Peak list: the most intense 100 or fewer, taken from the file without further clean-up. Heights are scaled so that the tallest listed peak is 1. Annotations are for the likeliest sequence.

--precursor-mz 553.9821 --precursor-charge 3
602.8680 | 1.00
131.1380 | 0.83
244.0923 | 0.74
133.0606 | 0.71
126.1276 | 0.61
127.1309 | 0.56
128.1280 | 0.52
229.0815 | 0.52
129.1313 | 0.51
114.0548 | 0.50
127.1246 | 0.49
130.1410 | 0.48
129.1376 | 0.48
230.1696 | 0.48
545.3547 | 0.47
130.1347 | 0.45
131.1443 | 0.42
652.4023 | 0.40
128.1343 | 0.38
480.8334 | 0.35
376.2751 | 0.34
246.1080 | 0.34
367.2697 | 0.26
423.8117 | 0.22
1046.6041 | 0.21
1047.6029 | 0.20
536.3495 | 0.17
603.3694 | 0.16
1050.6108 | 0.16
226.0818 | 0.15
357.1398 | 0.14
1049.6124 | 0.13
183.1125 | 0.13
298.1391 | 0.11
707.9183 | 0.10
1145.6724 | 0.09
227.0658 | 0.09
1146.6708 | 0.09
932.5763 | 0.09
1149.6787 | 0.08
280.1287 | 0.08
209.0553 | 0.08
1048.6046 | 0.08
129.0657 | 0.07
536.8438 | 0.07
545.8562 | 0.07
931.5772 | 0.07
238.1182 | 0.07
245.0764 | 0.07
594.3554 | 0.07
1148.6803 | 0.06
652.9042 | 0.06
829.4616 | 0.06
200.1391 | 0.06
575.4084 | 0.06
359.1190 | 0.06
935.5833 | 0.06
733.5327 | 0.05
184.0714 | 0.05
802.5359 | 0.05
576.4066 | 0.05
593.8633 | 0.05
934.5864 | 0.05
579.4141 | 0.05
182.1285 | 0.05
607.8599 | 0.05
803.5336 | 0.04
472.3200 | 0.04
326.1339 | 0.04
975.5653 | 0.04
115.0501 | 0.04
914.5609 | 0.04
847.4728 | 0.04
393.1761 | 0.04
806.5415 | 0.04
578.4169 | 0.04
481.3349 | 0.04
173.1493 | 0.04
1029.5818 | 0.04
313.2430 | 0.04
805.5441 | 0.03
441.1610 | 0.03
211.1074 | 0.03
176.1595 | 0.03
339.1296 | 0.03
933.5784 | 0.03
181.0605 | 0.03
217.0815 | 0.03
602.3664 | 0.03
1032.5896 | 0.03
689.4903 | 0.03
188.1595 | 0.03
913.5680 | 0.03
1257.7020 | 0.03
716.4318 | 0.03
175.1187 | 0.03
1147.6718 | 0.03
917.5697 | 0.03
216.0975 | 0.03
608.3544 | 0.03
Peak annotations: y1+ (376.2751), y2+ (733.5327), y2++ (367.2697), y3++ (423.8117), y4++ (480.8334), y5++ (545.3547), y6++ (602.8680), y7++ (652.4023), y8++ (716.4318), b1+ (114.0548), b2+ (229.0815), b3+ (357.1398), y4-NH3++ (472.3200), y5-H2O++ (536.3495), y5-NH3++ (536.8438), y6-H2O++ (593.8633), y6-NH3++ (594.3554), y8-NH3++ (707.9183), b3-H2O+ (339.1296), internal DQ-CO (216.0975), internal DE-CO (217.0815), internal DE-H2O (227.0658), internal DQ (244.0923), internal DE (245.0764), internal DEN (359.1190), intact tag (230.1696), tag reporter (126.1276), tag reporter (127.1246), tag reporter (127.1309), tag reporter (128.1280), tag reporter (128.1343), tag reporter (129.1313), tag reporter (129.1376), tag reporter (130.1347), tag reporter (130.1410), tag reporter (131.1380), tag reporter (131.1443), y4++ isotope (481.3349), y5++ isotope (545.8562), y6++ isotope (603.3694), y7++ isotope (652.9042)
Match: [Acetyl]-ADQVDENLK[TMT6plex]K[TMT6plex]
Match probability: 0.99
Could also be: none close
Modifications: acetylation on the N-terminus, a TMT 6/10/11-plex tag on K9 and a TMT 6/10/11-plex tag on K10; Precursor mass error: -0.0 ppm; Share of listed intensity explained: 73%; Bonds covered: 9 of 9; Taxon: Drosophila melanogaster; Neutral mass: 1658.924 Da; Order not fixed by the main ion series: none

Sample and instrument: organism=Drosophila melanogaster. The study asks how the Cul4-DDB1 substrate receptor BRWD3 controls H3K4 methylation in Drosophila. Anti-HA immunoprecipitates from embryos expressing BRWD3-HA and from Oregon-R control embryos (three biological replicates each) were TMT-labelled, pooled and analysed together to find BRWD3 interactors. Sample conditions: material: embryos; time: 18-24 h after egg laying; extract: anti-HA immunoprecipitation; mixed conditions: BRWD3-HA IP and Oregon-R control IP, 3 replicates each. Digestion was done with trypsin. Run on Orbitrap Fusion, fragmented with HCD.